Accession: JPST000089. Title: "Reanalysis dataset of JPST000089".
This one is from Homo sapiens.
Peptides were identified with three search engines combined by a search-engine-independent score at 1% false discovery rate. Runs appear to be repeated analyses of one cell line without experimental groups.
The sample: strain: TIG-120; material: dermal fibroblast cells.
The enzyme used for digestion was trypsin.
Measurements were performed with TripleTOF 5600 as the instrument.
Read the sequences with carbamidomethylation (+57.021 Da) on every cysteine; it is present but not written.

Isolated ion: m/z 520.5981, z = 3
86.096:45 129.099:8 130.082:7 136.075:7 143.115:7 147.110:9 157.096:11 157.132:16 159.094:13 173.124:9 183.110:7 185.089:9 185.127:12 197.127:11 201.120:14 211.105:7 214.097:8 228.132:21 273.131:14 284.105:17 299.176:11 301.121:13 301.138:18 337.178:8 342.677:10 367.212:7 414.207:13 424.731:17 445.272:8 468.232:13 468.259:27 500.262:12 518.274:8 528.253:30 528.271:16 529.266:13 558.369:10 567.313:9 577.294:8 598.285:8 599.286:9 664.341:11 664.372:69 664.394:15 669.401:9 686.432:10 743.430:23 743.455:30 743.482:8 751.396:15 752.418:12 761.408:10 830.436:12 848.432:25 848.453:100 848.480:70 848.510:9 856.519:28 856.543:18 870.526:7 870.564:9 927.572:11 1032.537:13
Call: LNWNPSPSPVTGYK - confident
Calculated monoisotopic mass: 1558.7780 Da
Precursor mass error: -3.5 ppm
Matched intensity: 37%
Cleavages seen: 7 of 13
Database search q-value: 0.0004
From protein: Collagen alpha-1(XII) chain (COL12A1, Q99715)
Position in protein: 352-365
Protein's organism: Homo sapiens
Stretches of unproven order: L1-N2, P5-S6, V10-K14
Peaks accounted for:
- 848.453: y8
- 664.372: y6
- 86.096: immonium L/I
- 528.253: b4
- 228.132: b2
- 424.731: y8 2+
- 751.396: y7
- 414.207: b3
- 1032.537: y10
- 159.094: immonium W
- 500.262: a4
- 830.436: y8-H2O
- 567.313: y5
- 211.105: b2-NH3
- 136.075: immonium Y